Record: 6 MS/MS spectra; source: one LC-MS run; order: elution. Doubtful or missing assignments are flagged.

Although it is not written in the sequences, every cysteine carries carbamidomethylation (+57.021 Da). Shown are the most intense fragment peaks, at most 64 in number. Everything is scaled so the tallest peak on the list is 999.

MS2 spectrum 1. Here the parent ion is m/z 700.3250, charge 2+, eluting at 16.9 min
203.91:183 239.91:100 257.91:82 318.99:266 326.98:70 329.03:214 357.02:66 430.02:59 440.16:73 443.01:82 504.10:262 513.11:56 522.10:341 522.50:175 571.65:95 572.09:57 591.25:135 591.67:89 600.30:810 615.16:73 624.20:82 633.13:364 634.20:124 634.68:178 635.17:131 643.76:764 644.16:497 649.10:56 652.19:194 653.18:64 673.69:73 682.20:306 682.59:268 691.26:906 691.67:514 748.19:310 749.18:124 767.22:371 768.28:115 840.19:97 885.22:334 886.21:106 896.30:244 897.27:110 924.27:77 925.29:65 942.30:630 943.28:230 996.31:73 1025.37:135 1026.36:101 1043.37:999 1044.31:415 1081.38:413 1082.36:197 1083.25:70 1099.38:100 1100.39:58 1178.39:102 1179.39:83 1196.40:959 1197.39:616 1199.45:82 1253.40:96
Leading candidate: ISGVTGHDEGQN(+0.98)GK (secure, 98%)
Elemental formula: C56H90N18O24
Fragment annotation:
203.91 183 y2
239.91 100 b3-H2O
257.91 82 b3
318.99 266 y3
326.98 70 ?
329.03 214 a4
357.02 66 b4
430.02 59 ?
440.16 73 b5-H2O
443.01 82 y8++
504.10 262 y5
513.11 56 y10-H2O++
522.10 341 y10++
522.50 175 ?
571.65 95 y11++
572.09 57 ?
591.25 135 y12-H2O++
591.67 89 ?
600.30 810 y12++
615.16 73 y6-H2O
624.20 82 a7
633.13 364 y6
634.20 124 ?
634.68 178 y13-H2O++
635.17 131 ?
643.76 764 y13++
644.16 497 ?
649.10 56 ?
652.19 194 b7
653.18 64 b7 13C
673.69 73 ?
682.20 306 ?
682.59 268 ?
691.26 906 precursor-H2O++
691.67 514 ?
748.19 310 y7
749.18 124 y7 13C
767.22 371 b8
768.28 115 b8 13C
840.19 97 ?
885.22 334 y8
886.21 106 y8 13C
896.30 244 b9
897.27 110 b9 13C
924.27 77 y9-H2O
925.29 65 ?
942.30 630 y9
943.28 230 y9 13C
996.31 73 ?
1025.37 135 y10-H2O
1026.36 101 y10-H2O 13C
1043.37 999 y10
1044.31 415 y10 13C
1081.38 413 b11
1082.36 197 b11 13C
1083.25 70 ?
1099.38 100 ?
1100.39 58 ?
1178.39 102 b12-H2O
1179.39 83 ?
1196.40 959 b12
1197.39 616 b12 13C
1199.45 82 y12
1253.40 96 b13

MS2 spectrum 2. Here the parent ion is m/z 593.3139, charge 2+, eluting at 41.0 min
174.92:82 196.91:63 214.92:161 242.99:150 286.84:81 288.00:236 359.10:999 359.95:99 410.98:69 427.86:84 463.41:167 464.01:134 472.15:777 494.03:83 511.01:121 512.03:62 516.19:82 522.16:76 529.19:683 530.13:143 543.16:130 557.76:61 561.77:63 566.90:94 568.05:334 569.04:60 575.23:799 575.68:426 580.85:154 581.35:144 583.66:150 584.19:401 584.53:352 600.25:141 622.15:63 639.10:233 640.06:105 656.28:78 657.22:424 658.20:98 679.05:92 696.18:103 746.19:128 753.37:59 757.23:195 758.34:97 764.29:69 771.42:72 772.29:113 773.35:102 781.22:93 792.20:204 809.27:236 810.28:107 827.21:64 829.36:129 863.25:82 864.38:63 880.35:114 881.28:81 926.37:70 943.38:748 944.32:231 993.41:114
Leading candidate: EINGN(+0.98)GAGIAIR (uncertain, 60%); else EIN(+0.98)GNGAGIAIR (outside chance, 30%)
Fragment annotation, assuming the first:
174.92 82 y1
196.91 63 ?
214.92 161 a2
242.99 150 b2
286.84 81 ?
288.00 236 y2
359.10 999 y3
359.95 99 y3 13C
410.98 69 ?
427.86 84 ?
463.41 167 ?
464.01 134 ?
472.15 777 y4
494.03 83 ?
511.01 121 b5-H2O
512.03 62 ?
516.19 82 ?
522.16 76 ?
529.19 683 y5
530.13 143 y5 13C
543.16 130 ?
557.76 61 ?
561.77 63 ?
566.90 94 ?
568.05 334 b6-H2O
569.04 60 ?
575.23 799 ?
575.68 426 ?
580.85 154 ?
581.35 144 ?
583.66 150 ?
584.19 401 precursor-H2O++
584.53 352 ?
600.25 141 y6
622.15 63 ?
639.10 233 b7-H2O
640.06 105 b7-H2O 13C
656.28 78 ?
657.22 424 y7
658.20 98 y7 13C
679.05 92 ?
696.18 103 b8-H2O
746.19 128 ?
753.37 59 ?
757.23 195 ?
758.34 97 ?
764.29 69 ?
771.42 72 ?
772.29 113 y8
773.35 102 ?
781.22 93 ?
792.20 204 ?
809.27 236 b9-H2O
810.28 107 ?
827.21 64 b9
829.36 129 y9
863.25 82 ?
864.38 63 ?
880.35 114 b10-H2O
881.28 81 ?
926.37 70 y10-NH3
943.38 748 y10
944.32 231 y10 13C
993.41 114 b11-H2O

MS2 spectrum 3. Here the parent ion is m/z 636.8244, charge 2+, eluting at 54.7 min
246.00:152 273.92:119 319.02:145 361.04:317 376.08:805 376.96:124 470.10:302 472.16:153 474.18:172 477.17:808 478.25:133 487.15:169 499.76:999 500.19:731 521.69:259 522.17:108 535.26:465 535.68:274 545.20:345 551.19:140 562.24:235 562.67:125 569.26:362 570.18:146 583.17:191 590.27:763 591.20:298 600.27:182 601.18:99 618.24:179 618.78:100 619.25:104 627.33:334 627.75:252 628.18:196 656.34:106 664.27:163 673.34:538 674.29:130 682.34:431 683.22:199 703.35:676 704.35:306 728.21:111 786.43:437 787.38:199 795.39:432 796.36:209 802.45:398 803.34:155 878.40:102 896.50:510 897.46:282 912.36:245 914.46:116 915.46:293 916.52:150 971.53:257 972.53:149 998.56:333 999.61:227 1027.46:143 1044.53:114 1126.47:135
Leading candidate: N(+0.98)DAGQIQALDVK (probable, 85%); else NDAGQ(+0.98)IQALDVK (outside chance, 5%)
Elemental formula: C53H89N15O21
Fragment annotation, assuming the first:
246.00 152 y2
273.92 119 a3
319.02 145 ?
361.04 317 y3
376.08 805 ?
376.96 124 ?
470.10 302 b5-NH3
472.16 153 ?
474.18 172 y4
477.17 808 ?
478.25 133 ?
487.15 169 b5
499.76 999 ?
500.19 731 ?
521.69 259 y10++
522.17 108 ?
535.26 465 ?
535.68 274 ?
545.20 345 y5
551.19 140 ?
562.24 235 ?
562.67 125 ?
569.26 362 ?
570.18 146 ?
583.17 191 b6-NH3
590.27 763 ?
591.20 298 ?
600.27 182 b6
601.18 99 ?
618.24 179 ?
618.78 100 ?
619.25 104 ?
627.33 334 ?
627.75 252 precursor-H2O++
628.18 196 ?
656.34 106 y6-NH3
664.27 163 ?
673.34 538 y6
674.29 130 y6 13C
682.34 431 ?
683.22 199 ?
703.35 676 ?
704.35 306 ?
728.21 111 b7
786.43 437 y7
787.38 199 y7 13C
795.39 432 ?
796.36 209 ?
802.45 398 ?
803.34 155 ?
878.40 102 ?
896.50 510 ?
897.46 282 ?
912.36 245 b9
914.46 116 y8
915.46 293 ?
916.52 150 ?
971.53 257 y9
972.53 149 y9 13C
998.56 333 ?
999.61 227 ?
1027.46 143 b10
1044.53 114 ?
1126.47 135 b11

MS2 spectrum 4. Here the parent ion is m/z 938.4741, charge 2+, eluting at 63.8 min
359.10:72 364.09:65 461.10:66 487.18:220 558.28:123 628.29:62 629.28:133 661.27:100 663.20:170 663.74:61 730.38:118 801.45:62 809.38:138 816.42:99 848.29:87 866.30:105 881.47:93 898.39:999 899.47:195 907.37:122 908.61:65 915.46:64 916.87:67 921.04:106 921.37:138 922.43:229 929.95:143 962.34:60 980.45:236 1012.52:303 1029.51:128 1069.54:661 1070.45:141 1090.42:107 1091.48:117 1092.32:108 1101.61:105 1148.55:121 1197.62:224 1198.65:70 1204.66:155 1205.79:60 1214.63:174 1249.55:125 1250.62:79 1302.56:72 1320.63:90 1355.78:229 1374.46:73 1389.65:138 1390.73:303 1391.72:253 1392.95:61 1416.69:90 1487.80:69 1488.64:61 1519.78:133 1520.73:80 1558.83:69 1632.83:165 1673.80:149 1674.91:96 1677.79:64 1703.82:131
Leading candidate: unknown

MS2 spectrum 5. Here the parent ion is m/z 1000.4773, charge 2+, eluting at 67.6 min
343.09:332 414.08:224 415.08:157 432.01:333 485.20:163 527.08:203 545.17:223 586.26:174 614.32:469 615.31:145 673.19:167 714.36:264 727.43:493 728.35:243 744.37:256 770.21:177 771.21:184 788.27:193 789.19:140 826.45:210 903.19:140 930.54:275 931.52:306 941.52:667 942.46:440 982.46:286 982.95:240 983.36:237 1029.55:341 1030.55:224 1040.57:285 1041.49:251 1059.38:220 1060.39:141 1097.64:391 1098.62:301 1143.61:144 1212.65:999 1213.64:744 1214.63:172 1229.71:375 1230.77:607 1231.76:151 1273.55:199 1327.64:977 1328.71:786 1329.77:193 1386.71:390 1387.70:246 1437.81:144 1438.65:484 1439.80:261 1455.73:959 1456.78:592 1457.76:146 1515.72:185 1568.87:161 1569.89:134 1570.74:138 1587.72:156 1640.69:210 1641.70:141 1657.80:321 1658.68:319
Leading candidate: SDNDIQDN(+0.98)GVDVIEAAPVK (secure, 99%)
Elemental formula: C83H134N22O35
Fragment annotation:
343.09 332 y3
414.08 224 b4-H2O
415.08 157 ?
432.01 333 b4
485.20 163 y5
527.08 203 ?
545.17 223 b5
586.26 174 ?
614.32 469 y6
615.31 145 y6 13C
673.19 167 b6
714.36 264 ?
727.43 493 y7
728.35 243 y7 13C
744.37 256 ?
770.21 177 b7-H2O
771.21 184 b7-NH3
788.27 193 b7
789.19 140 ?
826.45 210 y8
903.19 140 b8
930.54 275 ?
931.52 306 ?
941.52 667 y9
942.46 440 y9 13C
982.46 286 ?
982.95 240 ?
983.36 237 ?
1029.55 341 ?
1030.55 224 ?
1040.57 285 y10
1041.49 251 ?
1059.38 220 b10
1060.39 141 b10 13C
1097.64 391 y11
1098.62 301 y11 13C
1143.61 144 ?
1212.65 999 y12
1213.64 744 y12 13C
1214.63 172 ?
1229.71 375 ?
1230.77 607 ?
1231.76 151 ?
1273.55 199 b12
1327.64 977 y13
1328.71 786 y13 13C
1329.77 193 ?
1386.71 390 b13
1387.70 246 b13 13C
1437.81 144 y14-H2O
1438.65 484 ?
1439.80 261 ?
1455.73 959 y14
1456.78 592 y14 13C
1457.76 146 ?
1515.72 185 b14
1568.87 161 y15
1569.89 134 y15 13C
1570.74 138 ?
1587.72 156 ?
1640.69 210 b16-NH3
1641.70 141 b16-NH3 13C
1657.80 321 b16
1658.68 319 b16 13C

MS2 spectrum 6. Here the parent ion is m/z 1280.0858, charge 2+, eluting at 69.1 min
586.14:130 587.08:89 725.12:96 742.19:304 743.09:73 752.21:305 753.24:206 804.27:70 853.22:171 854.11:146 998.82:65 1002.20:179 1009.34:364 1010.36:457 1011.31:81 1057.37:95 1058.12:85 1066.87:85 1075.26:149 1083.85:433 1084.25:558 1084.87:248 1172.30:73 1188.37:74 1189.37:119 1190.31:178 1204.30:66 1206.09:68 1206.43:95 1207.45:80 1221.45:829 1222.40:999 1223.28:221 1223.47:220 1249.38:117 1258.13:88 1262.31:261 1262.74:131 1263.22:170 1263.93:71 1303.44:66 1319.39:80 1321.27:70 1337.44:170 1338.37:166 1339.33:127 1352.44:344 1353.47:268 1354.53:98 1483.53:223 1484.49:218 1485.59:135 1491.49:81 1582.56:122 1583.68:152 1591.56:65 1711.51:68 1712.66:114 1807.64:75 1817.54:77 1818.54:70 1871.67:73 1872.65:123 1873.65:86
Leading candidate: TNGALVMCEVMMPDGVTPHASNAR as its M+1 isotope (probable, 85%)
Elemental formula: C104H172N32O35S4
Fragment annotation:
586.14 130 ?
587.08 89 ?
725.12 96 ?
742.19 304 y14++
743.09 73 ?
752.21 305 y7
753.24 206 ?
804.27 70 ?
853.22 171 y8
854.11 146 ?
998.82 65 ?
1002.20 179 ?
1009.34 364 y10
1010.36 457 ?
1011.31 81 ?
1057.37 95 b10-H2O
1058.12 85 ?
1066.87 85 ?
1075.26 149 b10
1083.85 433 ?
1084.25 558 ?
1084.87 248 ?
1172.30 73 ?
1188.37 74 b11-H2O
1189.37 119 b11-NH3
1190.31 178 ?
1204.30 66 y12-NH3
1206.09 68 ?
1206.43 95 b11
1207.45 80 b11 13C
1221.45 829 y12
1222.40 999 ?
1223.28 221 ?
1223.47 220 ?
1249.38 117 ?
1258.13 88 ?
1262.31 261 ?
1262.74 131 ?
1263.22 170 ?
1263.93 71 ?
1303.44 66 ?
1319.39 80 b12-H2O
1321.27 70 ?
1337.44 170 b12
1338.37 166 b12 13C
1339.33 127 ?
1352.44 344 y13
1353.47 268 y13 13C
1354.53 98 ?
1483.53 223 y14
1484.49 218 y14 13C
1485.59 135 ?
1491.49 81 ?
1582.56 122 y15
1583.68 152 ?
1591.56 65 ?
1711.51 68 y16
1712.66 114 ?
1807.64 75 ?
1817.54 77 ?
1818.54 70 ?
1871.67 73 y17
1872.65 123 ?
1873.65 86 ?

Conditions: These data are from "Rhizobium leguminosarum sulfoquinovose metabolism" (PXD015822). The sample was taken from Rhizobium cf. leguminosarum. The study examines how Rhizobium leguminosarum metabolises sulfoquinovose by comparing whole-cell proteomes of cultures grown with and without sulfoquinovose. Five biological replicates per growth condition were analysed by label-free quantification. Peptides were produced with trypsin as the protease. Acquired on LTQ Orbitrap Elite with CID. MS2 resolution: low (0.5 m/z tolerance).